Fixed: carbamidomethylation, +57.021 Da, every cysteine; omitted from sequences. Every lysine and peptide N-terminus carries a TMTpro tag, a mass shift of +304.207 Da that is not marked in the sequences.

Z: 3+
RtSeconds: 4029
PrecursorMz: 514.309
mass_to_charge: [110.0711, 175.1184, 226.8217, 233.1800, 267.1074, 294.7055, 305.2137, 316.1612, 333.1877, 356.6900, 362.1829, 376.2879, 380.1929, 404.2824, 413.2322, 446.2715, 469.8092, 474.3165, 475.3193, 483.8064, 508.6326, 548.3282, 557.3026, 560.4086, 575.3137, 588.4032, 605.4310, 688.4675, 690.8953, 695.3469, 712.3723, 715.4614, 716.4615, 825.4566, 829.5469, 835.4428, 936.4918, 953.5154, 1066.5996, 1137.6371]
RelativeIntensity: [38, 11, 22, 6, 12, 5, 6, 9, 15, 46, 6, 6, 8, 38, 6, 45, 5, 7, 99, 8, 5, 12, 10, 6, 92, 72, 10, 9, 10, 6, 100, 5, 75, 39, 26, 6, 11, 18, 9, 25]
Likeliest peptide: VALQLHELTGR
Assignment confidence: 0.50
Competing matches: VALQLHEITGR (confidence 0.50)
The sequence fits with Ile and with Leu.
Neutral mass: 1539.905 Da
Explained peaks (top candidate):
y1: 175.1184
y3: 333.1877
y4: 446.2715
y5: 575.3137
y6: 712.3723
y6++: 356.6900
y7: 825.4566
y7++: 413.2322
y8: 953.5154
y9: 1066.5996
y10: 1137.6371
b1: 404.2824
b2: 475.3193
b3: 588.4032
b4: 716.4615
b5: 829.5469
b6++: 483.8064
b7++: 548.3282
y3-NH3: 316.1612
y5-H2O: 557.3026
y6-NH3: 695.3469
y8-NH3: 936.4918
a1: 376.2879
a3: 560.4086
a4: 688.4675
parent-NH3+++: 508.6326
internal HE: 267.1074
internal LHE-H2O: 362.1829
internal LHE: 380.1929
H immonium: 110.0711
intact tag: 305.2137

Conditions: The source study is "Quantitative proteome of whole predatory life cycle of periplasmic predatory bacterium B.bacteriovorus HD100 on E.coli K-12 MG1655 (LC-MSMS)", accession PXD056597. Organism: Bdellovibrio bacteriovorus HD100. Conditions of this sample: strain: HD100 and K-12 MG1655; material: cell pellet; genotype: wild type; medium: Ca/HEPES buffer. Proteins were proteolysed with trypsin. Run on Orbitrap Fusion Lumos.